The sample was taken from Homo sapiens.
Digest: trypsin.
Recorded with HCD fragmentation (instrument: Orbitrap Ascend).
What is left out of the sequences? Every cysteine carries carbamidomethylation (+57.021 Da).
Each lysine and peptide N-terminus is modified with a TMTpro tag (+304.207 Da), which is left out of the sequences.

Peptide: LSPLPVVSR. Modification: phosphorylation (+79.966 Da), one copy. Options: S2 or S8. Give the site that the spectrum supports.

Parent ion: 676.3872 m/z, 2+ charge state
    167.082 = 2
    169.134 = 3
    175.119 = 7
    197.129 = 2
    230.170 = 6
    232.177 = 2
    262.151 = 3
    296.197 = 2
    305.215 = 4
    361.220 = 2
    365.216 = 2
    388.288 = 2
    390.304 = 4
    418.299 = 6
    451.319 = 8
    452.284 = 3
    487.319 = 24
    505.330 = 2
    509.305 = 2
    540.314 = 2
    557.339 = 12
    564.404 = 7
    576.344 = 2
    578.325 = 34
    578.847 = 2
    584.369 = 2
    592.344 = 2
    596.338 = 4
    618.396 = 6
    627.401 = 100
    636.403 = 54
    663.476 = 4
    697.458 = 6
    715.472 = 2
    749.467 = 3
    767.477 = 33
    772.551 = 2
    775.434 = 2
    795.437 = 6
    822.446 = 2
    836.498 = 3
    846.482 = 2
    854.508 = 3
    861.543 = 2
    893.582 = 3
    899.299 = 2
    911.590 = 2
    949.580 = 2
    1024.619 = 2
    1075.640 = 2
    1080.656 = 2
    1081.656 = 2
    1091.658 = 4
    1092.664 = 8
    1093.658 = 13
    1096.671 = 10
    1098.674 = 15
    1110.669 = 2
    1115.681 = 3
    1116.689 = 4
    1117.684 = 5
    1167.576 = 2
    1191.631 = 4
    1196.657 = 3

Site: S2. Peptide: LS(+79.97)PLPVVSR. S2, not S8, is consistent with y5 at 557.339, y7 at 767.477 and b4 at 795.437.

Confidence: very strong, 99%
Peaks accounted for: y1 = 175.119, y2 = 262.151, y3 = 361.220, y5 = 557.339, y7 = 767.477, b1 = 418.299, b4 = 795.437, y5-NH3 = 540.314, y7-H2O = 749.467, y8-H3PO4 = 836.498, b2-H3PO4 = 487.319, b3-H3PO4 = 584.369, b4-H3PO4 = 697.458, b6-H3PO4 = 893.582, a1 = 390.304, precursor-H3PO4++ = 627.401, internal PV-CO = 169.134, internal PV = 197.129, internal PVV = 296.197, cleaved tag = 305.215